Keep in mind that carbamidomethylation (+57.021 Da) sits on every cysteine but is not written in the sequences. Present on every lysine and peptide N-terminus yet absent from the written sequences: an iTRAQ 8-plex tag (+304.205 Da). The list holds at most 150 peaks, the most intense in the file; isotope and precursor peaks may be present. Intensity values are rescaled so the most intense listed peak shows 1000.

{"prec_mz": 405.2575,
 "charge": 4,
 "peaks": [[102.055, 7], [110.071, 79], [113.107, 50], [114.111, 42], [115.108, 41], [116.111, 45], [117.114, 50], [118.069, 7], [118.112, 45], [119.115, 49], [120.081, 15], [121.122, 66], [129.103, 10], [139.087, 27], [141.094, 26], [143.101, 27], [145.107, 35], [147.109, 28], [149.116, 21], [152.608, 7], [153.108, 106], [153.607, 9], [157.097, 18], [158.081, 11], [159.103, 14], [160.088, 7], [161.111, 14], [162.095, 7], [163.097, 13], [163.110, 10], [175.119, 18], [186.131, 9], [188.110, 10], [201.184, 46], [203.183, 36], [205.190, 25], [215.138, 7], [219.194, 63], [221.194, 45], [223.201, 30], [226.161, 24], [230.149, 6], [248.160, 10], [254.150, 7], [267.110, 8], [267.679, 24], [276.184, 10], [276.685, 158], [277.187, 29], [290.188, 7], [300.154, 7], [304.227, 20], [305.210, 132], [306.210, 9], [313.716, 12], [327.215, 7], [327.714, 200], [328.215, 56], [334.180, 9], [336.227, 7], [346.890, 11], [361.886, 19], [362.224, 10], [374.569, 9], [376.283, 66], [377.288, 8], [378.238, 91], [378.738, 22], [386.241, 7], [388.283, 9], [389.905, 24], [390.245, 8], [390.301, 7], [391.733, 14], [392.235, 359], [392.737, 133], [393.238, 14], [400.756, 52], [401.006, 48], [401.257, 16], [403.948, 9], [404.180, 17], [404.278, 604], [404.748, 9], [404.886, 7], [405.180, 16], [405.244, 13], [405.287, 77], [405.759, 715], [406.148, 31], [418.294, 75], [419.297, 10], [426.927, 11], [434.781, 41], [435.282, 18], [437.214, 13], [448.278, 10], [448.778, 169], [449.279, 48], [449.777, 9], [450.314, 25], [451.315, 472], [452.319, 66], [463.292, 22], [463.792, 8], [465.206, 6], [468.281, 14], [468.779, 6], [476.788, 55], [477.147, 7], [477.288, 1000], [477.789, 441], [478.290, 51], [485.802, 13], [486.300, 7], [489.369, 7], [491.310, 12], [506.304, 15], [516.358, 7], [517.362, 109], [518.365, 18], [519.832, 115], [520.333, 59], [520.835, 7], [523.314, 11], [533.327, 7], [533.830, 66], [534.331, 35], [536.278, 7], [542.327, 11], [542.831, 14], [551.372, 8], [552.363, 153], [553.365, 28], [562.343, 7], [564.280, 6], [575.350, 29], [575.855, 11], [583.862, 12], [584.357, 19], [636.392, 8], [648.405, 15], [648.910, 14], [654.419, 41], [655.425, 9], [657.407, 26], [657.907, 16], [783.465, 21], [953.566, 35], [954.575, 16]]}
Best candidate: LVHELGITK - 0.99
Mods: only the fixed ones
Monoisotopic mass: 1617.0075 Da
Precursor mass error: -4.1 ppm
Matched intensity: 60%
Cleavages seen: 8 of 8
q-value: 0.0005
From protein: Protoporphyrinogen oxidase (PPO, B7GDU9)
Protein positions: 114-122
Organism: Phaeodactylum tricornutum
Precursor neutral mass: 1617.001 Da
Marked peaks:
- y1, 451.32
- y1++, 226.16
- y2, 552.36
- y2++, 276.69
- b1, 418.29
- b2, 517.36
- b3, 654.42
- b3++, 327.71
- b4, 783.47
- b4++, 392.24
- b5++, 448.78
- b6, 953.57
- b6++, 477.29
- b7++, 533.83
- b8++, 584.36
- y2-H2O++, 267.68
- y7-H2O++, 542.33
- b6-H2O++, 468.28
- b8-H2O++, 575.35
- a1, 390.30
- a2, 489.37
- precursor-H2O++++, 400.76
- internal-IT, 215.14
- internal-HE, 267.11
- internal-ELG, 300.15
- internal-HELG, 437.21
- E immonium, 102.06
- H immonium, 110.07
- tag ion, 305.21
- reporter, 113.11
- reporter, 114.11
- reporter, 115.11
- reporter, 116.11
- reporter, 117.11
- reporter, 118.11
- reporter, 119.12
- reporter, 121.12
- y2++ isotope, 277.19
- tag ion isotope, 306.21
- b3++ isotope, 328.22
- b4++ isotope, 392.74
- b4++ 2nd isotope, 393.24
- precursor-H2O++++ isotope, 401.01
- precursor-H2O++++ 2nd isotope, 401.26
- b1 isotope, 419.30
- b5++ isotope, 449.28
- b5++ 2nd isotope, 449.78
- y1 isotope, 452.32
- b6-H2O++ isotope, 468.78
- b6++ isotope, 477.79
- b6++ 2nd isotope, 478.29
- b2 isotope, 518.37
- b7++ isotope, 534.33
- y7-H2O++ isotope, 542.83
- y2 isotope, 553.37
- b8-H2O++ isotope, 575.86
- b3 isotope, 655.43
- b6 isotope, 954.58

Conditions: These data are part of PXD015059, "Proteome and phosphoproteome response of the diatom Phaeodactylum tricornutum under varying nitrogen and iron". Organism(s): Phaeodactylum tricornutum. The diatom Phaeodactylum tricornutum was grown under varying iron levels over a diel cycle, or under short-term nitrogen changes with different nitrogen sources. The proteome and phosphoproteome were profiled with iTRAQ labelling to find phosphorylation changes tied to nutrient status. Recorded for this sample: material: cells. Cleavage enzyme: trypsin. Spectrometer: LTQ Orbitrap Velos.